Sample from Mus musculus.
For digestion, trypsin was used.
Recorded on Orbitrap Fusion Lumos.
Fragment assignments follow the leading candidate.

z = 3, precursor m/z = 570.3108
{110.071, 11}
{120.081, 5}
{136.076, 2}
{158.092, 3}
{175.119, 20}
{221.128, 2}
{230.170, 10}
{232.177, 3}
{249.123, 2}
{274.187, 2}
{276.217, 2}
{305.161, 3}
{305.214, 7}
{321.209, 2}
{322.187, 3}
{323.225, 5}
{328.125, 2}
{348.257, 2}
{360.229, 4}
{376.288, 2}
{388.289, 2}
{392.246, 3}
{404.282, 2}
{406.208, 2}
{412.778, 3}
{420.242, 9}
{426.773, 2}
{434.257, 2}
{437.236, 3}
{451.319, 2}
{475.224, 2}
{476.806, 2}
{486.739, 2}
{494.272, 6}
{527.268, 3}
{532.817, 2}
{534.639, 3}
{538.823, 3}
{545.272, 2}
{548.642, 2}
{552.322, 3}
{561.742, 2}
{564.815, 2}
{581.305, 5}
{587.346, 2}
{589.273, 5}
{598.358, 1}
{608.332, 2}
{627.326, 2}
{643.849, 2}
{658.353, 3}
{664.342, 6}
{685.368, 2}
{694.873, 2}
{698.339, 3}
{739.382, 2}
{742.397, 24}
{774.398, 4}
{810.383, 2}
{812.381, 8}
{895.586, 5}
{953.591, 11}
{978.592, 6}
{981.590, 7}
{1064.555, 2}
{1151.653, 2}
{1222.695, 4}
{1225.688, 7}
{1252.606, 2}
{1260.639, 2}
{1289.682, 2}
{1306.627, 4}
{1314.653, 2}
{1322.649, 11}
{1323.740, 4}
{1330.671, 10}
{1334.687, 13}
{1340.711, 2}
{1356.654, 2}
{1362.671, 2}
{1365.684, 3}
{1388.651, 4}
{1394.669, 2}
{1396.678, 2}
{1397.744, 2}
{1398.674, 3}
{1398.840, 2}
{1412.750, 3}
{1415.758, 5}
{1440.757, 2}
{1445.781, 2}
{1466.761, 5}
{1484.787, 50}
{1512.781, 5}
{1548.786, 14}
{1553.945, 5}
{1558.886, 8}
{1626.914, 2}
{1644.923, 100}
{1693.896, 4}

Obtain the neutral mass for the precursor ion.
Using (m/z − 1.00728) × 3, the mass is 1707.911 Da.

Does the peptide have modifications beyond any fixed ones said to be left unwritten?
Yes. To report: a TMTpro tag on the N-terminus, a TMTpro tag on K2 and oxidation on M4.

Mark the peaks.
[(175.119, "y1"), (322.187, "y2"), (494.272, "y4"), (581.305, "y5"), (1289.682, "y8"), (420.242, "b1"), (426.773, "b2^2"), (981.590, "b3"), (564.815, "b4^2"), (608.332, "b5^2"), (643.849, "b6^2"), (158.092, "y1-17"), (305.161, "y2-17"), (406.208, "y3-17"), (664.342, "y6-64"), (1225.688, "y8-64"), (1151.653, "b5-64"), (1222.695, "b6-64"), (1323.740, "b7-64"), (685.368, "b7-18^2"), (392.246, "a1"), (953.591, "a3"), (120.081, "immonium F"), (305.214, "intact tag")]

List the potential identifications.
[TMTpro]-DK[TMTpro]EM[Oxidation]SATFR - 99%